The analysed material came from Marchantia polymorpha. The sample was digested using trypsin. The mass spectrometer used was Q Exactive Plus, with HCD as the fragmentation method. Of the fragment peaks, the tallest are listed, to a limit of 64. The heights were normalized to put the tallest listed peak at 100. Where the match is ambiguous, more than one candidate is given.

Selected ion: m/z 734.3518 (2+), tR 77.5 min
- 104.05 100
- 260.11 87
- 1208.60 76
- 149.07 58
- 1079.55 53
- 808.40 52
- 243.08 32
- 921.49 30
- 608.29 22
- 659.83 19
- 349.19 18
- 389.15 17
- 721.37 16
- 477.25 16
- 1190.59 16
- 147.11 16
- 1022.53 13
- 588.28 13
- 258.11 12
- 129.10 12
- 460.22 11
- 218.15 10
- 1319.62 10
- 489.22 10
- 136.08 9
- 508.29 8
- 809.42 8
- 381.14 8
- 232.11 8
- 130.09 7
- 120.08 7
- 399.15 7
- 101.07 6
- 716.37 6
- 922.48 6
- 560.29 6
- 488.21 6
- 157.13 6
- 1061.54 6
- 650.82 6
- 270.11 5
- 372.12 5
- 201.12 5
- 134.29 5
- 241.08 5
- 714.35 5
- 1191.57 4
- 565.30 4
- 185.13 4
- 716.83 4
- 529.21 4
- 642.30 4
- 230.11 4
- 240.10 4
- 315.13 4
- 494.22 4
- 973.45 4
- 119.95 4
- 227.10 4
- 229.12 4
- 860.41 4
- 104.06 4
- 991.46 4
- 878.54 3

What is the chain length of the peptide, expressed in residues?
13 amino acid residues.

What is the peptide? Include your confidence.
MQEGTLSLMQMAK (0.99)

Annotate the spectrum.
101.07	imm. Q
104.05	imm. M
129.10	y1-H2O
130.09	y1-NH3
147.11	y1
201.12	y2-NH3
218.15	y2
230.11	QE-CO internal
232.11	a2
240.10	QE-H2O internal
243.08	b2-NH3
258.11	QE internal
260.11	b2
315.13	QEG internal
349.19	y3
372.12	b3-NH3
389.15	b3
460.22	y4-NH3
477.25	y4
529.21	b5-H2O
608.29	y5
659.83	y12-H2O^2+
721.37	y6
808.40	y7
860.41	b8
921.49	y8
973.45	b9-H2O
991.46	b9
1022.53	y9
1061.54	y10-H2O
1079.55	y10
1190.59	y11-H2O
1191.57	y11-NH3
1208.60	y11
1319.62	y12-NH3

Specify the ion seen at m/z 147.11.
The ion at m/z 147.11 is y1, corresponding to the last residue (K), charge 1+.

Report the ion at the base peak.
m/z 104.05 represents imm. M, namely the immonium ion of methionine.